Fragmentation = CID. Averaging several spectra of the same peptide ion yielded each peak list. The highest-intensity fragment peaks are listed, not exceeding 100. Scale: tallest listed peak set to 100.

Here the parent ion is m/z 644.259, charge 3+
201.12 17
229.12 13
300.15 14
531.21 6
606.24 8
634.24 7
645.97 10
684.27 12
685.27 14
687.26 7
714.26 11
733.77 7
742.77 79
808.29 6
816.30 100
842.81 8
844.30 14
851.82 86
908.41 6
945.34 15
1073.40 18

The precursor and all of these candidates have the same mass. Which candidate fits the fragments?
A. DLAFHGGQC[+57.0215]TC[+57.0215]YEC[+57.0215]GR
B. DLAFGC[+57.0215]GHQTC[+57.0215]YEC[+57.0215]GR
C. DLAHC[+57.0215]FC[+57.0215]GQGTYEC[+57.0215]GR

Choice B, DLAFGC[+57.0215]GHQTC[+57.0215]YEC[+57.0215]GR.

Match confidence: very strong
Peak identities: 201.12 -> a2 | 229.12 -> b2 | 300.15 -> b3 | 634.24 -> y10^2 | 684.27 -> y5 | 714.26 -> y11^2 | 733.77 -> y12-18^2 | 742.77 -> y12^2 | 816.30 -> y13^2 | 842.81 -> y14-18^2 | 844.30 -> y6 | 851.82 -> y14^2 | 945.34 -> y7 | 1073.40 -> y8